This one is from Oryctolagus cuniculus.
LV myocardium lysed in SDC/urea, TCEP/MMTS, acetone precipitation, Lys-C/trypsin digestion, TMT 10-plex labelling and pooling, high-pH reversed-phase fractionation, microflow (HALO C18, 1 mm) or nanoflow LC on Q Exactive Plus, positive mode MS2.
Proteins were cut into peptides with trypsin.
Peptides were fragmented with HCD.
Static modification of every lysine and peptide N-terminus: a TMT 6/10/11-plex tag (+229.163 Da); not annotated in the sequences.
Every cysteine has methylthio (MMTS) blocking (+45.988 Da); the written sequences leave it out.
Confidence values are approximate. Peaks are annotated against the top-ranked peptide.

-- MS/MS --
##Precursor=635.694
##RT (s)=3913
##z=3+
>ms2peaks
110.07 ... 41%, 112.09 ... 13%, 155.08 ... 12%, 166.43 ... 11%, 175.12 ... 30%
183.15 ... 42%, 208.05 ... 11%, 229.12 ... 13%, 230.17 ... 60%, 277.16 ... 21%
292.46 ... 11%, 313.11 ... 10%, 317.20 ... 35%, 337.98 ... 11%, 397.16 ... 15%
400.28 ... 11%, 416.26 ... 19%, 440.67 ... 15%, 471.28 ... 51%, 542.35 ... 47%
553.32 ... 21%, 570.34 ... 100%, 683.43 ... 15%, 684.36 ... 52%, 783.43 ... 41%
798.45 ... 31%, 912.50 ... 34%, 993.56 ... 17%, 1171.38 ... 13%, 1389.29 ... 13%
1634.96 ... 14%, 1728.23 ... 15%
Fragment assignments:
175.12 → y1
416.26 → y3
553.32 → y4
277.16 → y4 2+
684.36 → y5
783.43 → y6
993.56 → y8
317.20 → b1
471.28 → b3
570.34 → b4
683.43 → b5
798.45 → b6
912.50 → b7
542.35 → a4
155.08 → internal PG
229.12 → internal ID
397.16 → internal MHQ
110.07 → imm H
112.09 → imm R-NH3
230.17 → intact tag
Peptide matches: {"SPGVIDNPLVMHQLR": 0.99}
Mods: only the fixed ones
Calculated monoisotopic mass: 1904.0505 Da
Bonds covered: 11 of 14
Precursor neutral mass: 1904.060 Da
Order not fixed by the main ion series: P2-G3, P8-L9, Q13-L14